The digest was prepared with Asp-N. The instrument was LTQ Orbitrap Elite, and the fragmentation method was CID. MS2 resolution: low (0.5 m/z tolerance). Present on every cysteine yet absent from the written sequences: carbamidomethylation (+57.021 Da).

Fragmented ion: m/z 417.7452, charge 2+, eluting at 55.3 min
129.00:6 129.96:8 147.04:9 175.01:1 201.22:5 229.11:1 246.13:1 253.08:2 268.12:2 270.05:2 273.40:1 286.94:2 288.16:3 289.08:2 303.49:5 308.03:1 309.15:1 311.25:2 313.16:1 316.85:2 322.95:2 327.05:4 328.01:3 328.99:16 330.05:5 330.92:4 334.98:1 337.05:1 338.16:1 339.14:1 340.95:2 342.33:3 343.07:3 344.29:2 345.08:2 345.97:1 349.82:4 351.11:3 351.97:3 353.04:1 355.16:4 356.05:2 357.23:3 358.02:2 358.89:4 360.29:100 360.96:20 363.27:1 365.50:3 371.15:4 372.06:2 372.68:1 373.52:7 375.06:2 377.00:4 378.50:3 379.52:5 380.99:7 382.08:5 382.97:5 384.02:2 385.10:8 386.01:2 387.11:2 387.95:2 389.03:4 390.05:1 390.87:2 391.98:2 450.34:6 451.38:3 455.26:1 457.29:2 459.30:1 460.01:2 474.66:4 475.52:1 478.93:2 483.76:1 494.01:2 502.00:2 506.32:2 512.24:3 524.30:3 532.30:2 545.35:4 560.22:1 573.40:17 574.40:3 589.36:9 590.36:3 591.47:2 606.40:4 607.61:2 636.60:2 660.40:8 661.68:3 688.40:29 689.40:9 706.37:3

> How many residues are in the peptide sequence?
It contains 7 residues.

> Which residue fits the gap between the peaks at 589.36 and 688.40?
Peak-to-peak difference 99.04; matches valine (V), residue mass 99.07.

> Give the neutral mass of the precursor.
M = (m/z − 1.00728) × 2 = 833.476 Da.

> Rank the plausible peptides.
DLRFGVK (confidence 99%)

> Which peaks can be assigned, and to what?
y1 (147.04), a2 (201.22), a3 (357.23), y6++ (360.29), b3 (385.10), b3 isotope (386.01), y4 (450.34), y4 isotope (451.38), b5 (589.36), b5 isotope (590.36), y5 (606.40), a6 (660.40), b6 (688.40), b6 isotope (689.40)

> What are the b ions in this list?
b3, b5 and b6.

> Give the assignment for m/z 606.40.
The signal at m/z 606.40 corresponds to y5, namely the last 5 residues (RFGVK), charge 1+.